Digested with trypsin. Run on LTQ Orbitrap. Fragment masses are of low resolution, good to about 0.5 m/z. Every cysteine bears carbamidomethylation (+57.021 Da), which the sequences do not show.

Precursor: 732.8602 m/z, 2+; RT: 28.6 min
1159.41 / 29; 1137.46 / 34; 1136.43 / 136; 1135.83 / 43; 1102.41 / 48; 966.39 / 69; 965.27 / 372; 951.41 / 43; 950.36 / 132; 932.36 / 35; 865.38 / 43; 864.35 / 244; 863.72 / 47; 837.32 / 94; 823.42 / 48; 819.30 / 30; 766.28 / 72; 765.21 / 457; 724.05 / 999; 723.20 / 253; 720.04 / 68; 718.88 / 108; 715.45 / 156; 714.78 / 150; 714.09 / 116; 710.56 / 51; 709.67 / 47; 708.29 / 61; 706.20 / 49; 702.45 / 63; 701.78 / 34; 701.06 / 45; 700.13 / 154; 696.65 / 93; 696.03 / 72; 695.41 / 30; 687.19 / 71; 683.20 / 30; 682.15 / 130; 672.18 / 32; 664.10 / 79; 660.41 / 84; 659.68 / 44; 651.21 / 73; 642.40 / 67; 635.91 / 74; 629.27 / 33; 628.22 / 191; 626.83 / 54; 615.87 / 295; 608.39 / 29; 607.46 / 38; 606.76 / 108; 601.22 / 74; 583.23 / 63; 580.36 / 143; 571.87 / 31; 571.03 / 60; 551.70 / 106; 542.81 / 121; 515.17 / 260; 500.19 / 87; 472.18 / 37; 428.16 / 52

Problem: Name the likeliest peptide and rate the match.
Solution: YAAGHTVHLSSCR[+6.0201] (prob. 0.99)

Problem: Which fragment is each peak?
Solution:
  428.16 y3+
  472.18 a5+
  500.19 b5+
  515.17 y4+
  542.81 y9-H2O++
  551.70 y9++
  580.36 y10++
  583.23 b6-H2O+
  601.22 b6+
  606.76 y11-H2O++
  615.87 y11++
  628.22 y5+
  629.27 y5+ 13C
  651.21 y12++
  682.15 b7-H2O+
  683.20 b7-H2O+ 13C
  700.13 b7+
  701.06 b7+ 13C
  724.05 prec-H2O++
  765.21 y6+
  766.28 y6+ 13C
  819.30 b8-H2O+
  837.32 b8+
  864.35 y7+
  865.38 y7+ 13C
  932.36 b9-H2O+
  950.36 b9+
  951.41 b9+ 13C
  965.27 y8+
  966.39 y8+ 13C
  1102.41 y9+
  1159.41 y10+

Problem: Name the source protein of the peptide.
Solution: Fibulin-2 (Fbln2, P37889), residues 145 to 157.

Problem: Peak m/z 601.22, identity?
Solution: m/z 601.22 corresponds to b6+, i.e. the first 6 residues (YAAGHT), charge 1+.

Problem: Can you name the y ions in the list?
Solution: y3, y4, y5, y6, y7, y8, y9, y10, y11 and y12.

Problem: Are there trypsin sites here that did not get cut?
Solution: It has none.